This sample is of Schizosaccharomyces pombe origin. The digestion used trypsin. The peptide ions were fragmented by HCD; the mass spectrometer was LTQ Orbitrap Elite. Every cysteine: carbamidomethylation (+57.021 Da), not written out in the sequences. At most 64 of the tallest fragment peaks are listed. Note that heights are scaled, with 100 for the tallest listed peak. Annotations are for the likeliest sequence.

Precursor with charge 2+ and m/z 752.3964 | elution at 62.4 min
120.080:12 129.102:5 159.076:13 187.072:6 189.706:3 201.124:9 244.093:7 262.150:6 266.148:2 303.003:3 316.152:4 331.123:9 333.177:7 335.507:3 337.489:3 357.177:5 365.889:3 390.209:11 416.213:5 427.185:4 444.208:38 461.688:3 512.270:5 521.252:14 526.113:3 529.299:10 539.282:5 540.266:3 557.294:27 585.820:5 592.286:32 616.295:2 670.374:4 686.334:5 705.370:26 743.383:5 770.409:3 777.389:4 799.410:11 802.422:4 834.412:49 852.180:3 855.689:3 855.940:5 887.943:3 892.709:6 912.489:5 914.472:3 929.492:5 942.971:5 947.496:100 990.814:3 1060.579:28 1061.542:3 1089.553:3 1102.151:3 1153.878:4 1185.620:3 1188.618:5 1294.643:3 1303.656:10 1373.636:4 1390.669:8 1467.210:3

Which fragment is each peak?
262.150 → y2
390.209 → y3
521.252 → y4
592.286 → y5
705.370 → y6
834.412 → y7
947.496 → y8
1060.579 → y9
1303.656 → y11
201.124 → b2
316.152 → b3
444.208 → b4
557.294 → b5
670.374 → b6
799.410 → b7
929.492 → y8-H2O
585.820 → y10-H2O^2+
427.185 → b4-NH3
539.282 → b5-H2O
540.266 → b5-NH3
416.213 → a4
529.299 → a5
743.383 → prec-H2O^2+
244.093 → internal DQ
331.123 → internal SDQ
357.177 → internal DQI

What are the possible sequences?
ISDQILEIAMQSR, very high, 99%